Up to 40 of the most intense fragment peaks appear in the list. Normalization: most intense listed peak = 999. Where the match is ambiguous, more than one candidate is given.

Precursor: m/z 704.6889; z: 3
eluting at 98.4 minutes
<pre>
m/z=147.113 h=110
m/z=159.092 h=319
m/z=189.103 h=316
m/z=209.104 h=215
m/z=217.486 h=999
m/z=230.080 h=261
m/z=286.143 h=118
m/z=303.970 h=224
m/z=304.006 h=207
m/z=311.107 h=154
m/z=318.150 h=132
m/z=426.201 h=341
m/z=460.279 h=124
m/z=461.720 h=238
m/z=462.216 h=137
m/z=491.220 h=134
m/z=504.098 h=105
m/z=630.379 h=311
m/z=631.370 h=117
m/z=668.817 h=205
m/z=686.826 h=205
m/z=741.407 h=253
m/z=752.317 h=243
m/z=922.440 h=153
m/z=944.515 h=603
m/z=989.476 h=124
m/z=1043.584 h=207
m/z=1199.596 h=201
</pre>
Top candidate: YM(ox)SSGPIVAM(ox)VWQGLDVVK 0.90
PTMs: oxidation on M2 and oxidation on M10
Chemical formula: C95H150N22O28S2
Calculated mass: 2111.0431 Da
Precursor mass error: +0.8 ppm
Matched intensity: 39%
Cleavages seen: 8 of 18
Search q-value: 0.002
Protein match: Nucleoside diphosphate kinase 3 (nme3, Q9PTF3)
Position in protein: 84-102
Order not shown by the fragments: Y1-M2, S3-I7, V8-A9, W12-Q13, G14-L15, D16-V18
What each peak is:
147.113  y1
159.092  imm. W
311.107  b2
318.150  internal VAM(ox)
460.279  y4
630.379  y6
741.407  y7-NH3
752.317  b7
922.440  b9
944.515  y8
1043.584  y9

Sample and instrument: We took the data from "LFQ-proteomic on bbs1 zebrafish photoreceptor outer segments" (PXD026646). Sample organism: Danio rerio. Experimental condition: material: photoreceptor outer segments (retina); genotype: wild type sibling; time: adult, 5 months; extract: sucrose gradient enriched outer segments. Digest: trypsin. Fragmentation by HCD; spectra measured on Q Exactive HF.